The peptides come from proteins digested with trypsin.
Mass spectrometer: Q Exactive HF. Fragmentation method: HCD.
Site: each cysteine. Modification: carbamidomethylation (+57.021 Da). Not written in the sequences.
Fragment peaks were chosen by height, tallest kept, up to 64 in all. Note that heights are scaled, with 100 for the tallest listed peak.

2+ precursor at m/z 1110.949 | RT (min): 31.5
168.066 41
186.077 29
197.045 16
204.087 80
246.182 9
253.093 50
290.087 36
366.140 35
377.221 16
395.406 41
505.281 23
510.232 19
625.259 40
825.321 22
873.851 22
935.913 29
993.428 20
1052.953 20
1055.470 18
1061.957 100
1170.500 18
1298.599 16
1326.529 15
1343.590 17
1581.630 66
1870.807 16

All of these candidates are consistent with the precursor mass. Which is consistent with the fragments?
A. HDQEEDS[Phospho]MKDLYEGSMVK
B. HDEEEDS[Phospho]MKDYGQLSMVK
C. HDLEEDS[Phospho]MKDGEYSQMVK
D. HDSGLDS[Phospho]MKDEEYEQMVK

The peptide is HDSGLDS[Phospho]MKDEEYEQMVK (D). Per candidate, the matched b and y ions number 3 for A, 3 for B, 4 for C and 9 for D.

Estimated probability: 99%
Matched peaks: 246.182: y2, 377.221: y3, 505.281: y4, 1055.470: y8, 1170.500: y9, 1298.599: y10, 253.093: b2, 510.232: b5, 625.259: b6, 1870.807: y16-H3PO4, 935.913: y16-H3PO4++, 993.428: y17-H3PO4++, 825.321: b8-H3PO4, 1326.529: b12-H3PO4, 873.851: b15-H3PO4++, 1061.957: p-H3PO4++